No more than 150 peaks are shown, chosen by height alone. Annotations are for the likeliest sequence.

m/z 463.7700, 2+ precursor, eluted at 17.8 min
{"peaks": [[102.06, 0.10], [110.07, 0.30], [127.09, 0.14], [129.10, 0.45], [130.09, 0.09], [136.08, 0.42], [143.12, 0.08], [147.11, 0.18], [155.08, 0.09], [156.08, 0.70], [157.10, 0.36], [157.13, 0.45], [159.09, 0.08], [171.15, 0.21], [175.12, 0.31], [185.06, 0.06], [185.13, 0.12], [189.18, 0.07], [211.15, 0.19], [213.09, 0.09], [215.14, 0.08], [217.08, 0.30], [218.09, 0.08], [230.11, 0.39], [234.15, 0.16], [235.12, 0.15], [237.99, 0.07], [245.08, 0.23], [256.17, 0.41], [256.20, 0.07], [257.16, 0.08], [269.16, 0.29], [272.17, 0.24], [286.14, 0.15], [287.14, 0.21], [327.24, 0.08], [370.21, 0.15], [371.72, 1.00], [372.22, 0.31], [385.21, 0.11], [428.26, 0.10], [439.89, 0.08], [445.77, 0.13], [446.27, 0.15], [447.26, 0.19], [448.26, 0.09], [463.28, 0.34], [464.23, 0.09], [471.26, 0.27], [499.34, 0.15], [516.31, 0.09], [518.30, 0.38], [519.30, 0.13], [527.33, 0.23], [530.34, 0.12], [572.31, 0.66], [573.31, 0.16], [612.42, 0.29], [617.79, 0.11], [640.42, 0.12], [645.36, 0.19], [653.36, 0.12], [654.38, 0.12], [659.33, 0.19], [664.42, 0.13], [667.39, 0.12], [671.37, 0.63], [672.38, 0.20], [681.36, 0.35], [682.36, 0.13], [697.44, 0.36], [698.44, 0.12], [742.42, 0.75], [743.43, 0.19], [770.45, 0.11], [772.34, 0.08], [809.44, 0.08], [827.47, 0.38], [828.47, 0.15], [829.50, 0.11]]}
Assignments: y1 156.08; y2 269.16; y3 370.21; y4 471.26; y5 572.31; y6 671.37; y7 770.45; y8 827.47; b2 157.10; b3 256.17; y6-H2O 653.36; y8-H2O 809.44; a2 129.10; immonium H 110.07; y8 13C 828.47
Candidates, best first: {"VGVVTTTLH": "secure, 99%"}
Modifications: none | Molecular formula: C41H71N11O13 | Error: +2.3 ppm | Explained intensity: 29% | Bond coverage: 8 of 8 | Stretches of unproven order: none

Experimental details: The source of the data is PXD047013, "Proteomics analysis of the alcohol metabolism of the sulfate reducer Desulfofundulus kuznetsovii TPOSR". The specimen is from Desulfofundulus sp. TPOSR. Sample details: strain: TPOSR (DSM 110707); genome: GCF_011393055.1; material: cells; treatment: lactate (20 mM) as electron donor; time: mid-exponential phase. Digested with trypsin. Spectra were acquired by HCD fragmentation; the instrument was Orbitrap Exploris 480.